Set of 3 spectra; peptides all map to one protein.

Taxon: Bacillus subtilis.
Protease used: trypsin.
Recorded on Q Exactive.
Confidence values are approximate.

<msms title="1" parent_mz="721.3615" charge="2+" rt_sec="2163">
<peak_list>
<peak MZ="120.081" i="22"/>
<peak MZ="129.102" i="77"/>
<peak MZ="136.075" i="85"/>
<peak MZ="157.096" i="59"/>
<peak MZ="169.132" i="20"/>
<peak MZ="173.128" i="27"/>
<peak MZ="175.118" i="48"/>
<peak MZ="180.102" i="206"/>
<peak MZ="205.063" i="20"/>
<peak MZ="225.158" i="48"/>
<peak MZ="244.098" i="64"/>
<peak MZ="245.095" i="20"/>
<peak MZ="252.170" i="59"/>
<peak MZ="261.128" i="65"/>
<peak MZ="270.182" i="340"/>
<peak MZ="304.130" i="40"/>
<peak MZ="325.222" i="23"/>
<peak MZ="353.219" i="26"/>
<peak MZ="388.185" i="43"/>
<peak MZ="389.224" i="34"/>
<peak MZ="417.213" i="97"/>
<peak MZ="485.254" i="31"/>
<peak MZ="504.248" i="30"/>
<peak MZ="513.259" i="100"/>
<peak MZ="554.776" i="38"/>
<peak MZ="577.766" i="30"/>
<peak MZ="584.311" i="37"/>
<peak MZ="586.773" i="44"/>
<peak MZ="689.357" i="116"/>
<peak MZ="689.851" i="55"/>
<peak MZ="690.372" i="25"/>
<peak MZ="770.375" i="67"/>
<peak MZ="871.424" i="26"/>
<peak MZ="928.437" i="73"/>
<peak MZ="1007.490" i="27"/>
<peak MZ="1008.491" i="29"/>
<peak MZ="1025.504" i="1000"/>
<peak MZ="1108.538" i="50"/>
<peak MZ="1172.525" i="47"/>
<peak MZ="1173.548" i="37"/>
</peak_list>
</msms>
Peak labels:
m/z 120.081: imm. F
m/z 129.102: a2
m/z 136.075: imm. Y
m/z 157.096: b2
m/z 175.118: y1
m/z 245.095: internal M(ox)P
m/z 252.170: b3-H2O
m/z 270.182: b3
m/z 353.219: b4-CH4SO
m/z 417.213: b4
m/z 485.254: y3
m/z 504.248: y9-H2O²⁺
m/z 513.259: y9²⁺
m/z 577.766: y10-H2O²⁺
m/z 584.311: y4
m/z 586.773: y10²⁺
m/z 689.357: p-CH4SO²⁺
m/z 770.375: y6
m/z 871.424: y7
m/z 928.437: y8
m/z 1007.490: y9-H2O
m/z 1008.491: y9-NH3
m/z 1025.504: y9
m/z 1108.538: y10-CH4SO
m/z 1172.525: y10
Sequence: GVIM(ox)PGTGEVYFR [near certain]

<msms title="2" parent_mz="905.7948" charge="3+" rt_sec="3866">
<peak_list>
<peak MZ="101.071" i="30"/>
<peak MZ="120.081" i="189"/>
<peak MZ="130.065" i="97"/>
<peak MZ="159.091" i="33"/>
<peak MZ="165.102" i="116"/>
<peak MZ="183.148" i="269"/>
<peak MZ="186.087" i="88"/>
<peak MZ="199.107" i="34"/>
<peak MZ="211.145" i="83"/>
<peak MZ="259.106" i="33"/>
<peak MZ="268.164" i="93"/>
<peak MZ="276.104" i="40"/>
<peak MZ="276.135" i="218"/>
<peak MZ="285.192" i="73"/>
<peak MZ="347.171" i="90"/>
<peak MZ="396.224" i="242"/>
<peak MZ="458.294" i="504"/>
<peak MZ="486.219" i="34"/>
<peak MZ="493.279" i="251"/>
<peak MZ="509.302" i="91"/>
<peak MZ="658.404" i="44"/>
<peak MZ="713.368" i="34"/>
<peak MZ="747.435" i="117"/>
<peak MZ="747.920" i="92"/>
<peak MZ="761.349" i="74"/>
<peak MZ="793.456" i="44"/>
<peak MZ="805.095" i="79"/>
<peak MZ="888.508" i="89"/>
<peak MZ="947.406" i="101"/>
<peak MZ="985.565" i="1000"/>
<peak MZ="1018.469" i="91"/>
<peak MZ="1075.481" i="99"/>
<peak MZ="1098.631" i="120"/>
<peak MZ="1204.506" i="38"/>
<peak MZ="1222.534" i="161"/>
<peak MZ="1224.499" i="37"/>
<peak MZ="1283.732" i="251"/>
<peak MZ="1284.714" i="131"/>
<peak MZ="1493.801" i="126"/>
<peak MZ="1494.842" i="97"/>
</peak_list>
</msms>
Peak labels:
m/z 101.071: imm. Q
m/z 120.081: imm. F
m/z 159.091: imm. W
m/z 183.148: internal PL-CO
m/z 186.087: internal GQ
m/z 199.107: internal PT
m/z 211.145: internal PL
m/z 259.106: b2-NH3
m/z 276.104: internal AGM(ox)
m/z 276.135: b2
m/z 347.171: b3
m/z 396.224: internal PLGQ
m/z 458.294: y4
m/z 493.279: y9²⁺
m/z 658.404: y6
m/z 747.435: y14²⁺
m/z 761.349: b7
m/z 888.508: y8
m/z 985.565: y9
m/z 1018.469: b9
m/z 1075.481: b10
m/z 1098.631: y10
m/z 1204.506: b11-H2O
m/z 1222.534: b11
m/z 1283.732: y12
Sequence: FQAGELDWAGM(ox)PLGQLPTESLPTLK [near certain]

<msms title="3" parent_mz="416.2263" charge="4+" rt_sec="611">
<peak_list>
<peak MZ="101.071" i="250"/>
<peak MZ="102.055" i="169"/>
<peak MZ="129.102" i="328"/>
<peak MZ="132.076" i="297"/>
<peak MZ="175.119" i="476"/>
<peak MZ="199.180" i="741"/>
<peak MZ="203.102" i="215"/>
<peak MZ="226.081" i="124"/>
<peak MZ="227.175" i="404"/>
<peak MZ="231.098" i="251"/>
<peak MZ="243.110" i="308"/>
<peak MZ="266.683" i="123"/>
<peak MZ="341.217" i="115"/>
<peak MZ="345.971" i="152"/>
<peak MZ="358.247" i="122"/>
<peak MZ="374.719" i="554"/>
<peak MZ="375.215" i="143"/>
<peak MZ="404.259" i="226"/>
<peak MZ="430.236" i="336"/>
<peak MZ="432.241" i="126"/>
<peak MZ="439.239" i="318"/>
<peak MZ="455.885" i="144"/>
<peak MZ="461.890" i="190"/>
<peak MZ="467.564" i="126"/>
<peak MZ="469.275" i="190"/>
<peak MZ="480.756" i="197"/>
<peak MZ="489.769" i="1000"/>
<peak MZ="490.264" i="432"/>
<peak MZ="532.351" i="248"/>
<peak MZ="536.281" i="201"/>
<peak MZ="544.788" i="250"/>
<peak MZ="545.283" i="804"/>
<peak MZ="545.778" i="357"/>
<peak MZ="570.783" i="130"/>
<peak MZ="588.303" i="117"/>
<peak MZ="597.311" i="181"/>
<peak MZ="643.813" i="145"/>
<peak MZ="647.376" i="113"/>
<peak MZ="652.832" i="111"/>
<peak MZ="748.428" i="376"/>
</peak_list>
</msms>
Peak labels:
m/z 101.071: imm. Q
m/z 102.055: imm. E
m/z 175.119: y1
m/z 199.180: a2
m/z 203.102: internal TE-CO
m/z 227.175: b2
m/z 231.098: internal TE
m/z 243.110: internal NQ
m/z 266.683: y4²⁺
m/z 341.217: b3
m/z 374.719: y6²⁺
m/z 404.259: y3
m/z 430.236: y7-H2O²⁺
m/z 439.239: y7²⁺
m/z 469.275: b4
m/z 480.756: y8-H2O²⁺
m/z 489.769: y8²⁺
m/z 532.351: y4
m/z 544.788: y9-H2O²⁺
m/z 545.283: y9-NH3²⁺
m/z 588.303: y10-H2O²⁺
m/z 597.311: y10²⁺
m/z 647.376: y5
m/z 652.832: y11-NH3²⁺
m/z 748.428: y6
Sequence: LLNQSQTETDKTKR [near certain]

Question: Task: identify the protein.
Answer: Oligopeptide-binding protein OppA (oppA, P24141).

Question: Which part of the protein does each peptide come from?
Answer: FQAGELDWAGMPLGQLPTESLPTLK (263-287), LLNQSQTETDKTKR (480-493), GVIMPGTGEVYFR (528-540).

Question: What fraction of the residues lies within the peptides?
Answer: 52 of the 545 residues, or 10%.